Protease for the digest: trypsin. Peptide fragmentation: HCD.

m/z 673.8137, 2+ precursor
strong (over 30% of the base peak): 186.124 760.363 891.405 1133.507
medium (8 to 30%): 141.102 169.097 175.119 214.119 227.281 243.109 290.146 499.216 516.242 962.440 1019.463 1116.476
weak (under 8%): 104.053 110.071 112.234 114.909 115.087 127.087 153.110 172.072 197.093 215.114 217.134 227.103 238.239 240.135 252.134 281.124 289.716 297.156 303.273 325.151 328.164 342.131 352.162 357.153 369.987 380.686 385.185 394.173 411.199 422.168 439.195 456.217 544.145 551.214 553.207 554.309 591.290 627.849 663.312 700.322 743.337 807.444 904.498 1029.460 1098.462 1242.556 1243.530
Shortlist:
  NVNGAMPFPEDR, 99%
Molecular formula: C57H87N17O19S | Theoretical neutral mass: 1345.6085 Da | Backbone bonds with an ion: 9 of 11 | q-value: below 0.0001 | Precursor neutral mass: 1345.613 Da
Peak annotations:
M immonium 104.053
int NG 172.072
y1 175.119
a2 186.124
b2-NH3 197.093
b2 214.119
int PE 227.103
int NGA 243.109
y2 290.146
b3 328.164
int PED 342.131
y6 2+ 380.686
b4 385.185
b5-NH3 439.195
b5 456.217
y4-NH3 499.216
y4 516.242
y5 663.312
y6-NH3 743.337
y6 760.363
y7 891.405
y8 962.440
y9 1019.463
y10-NH3 1116.476
y10 1133.507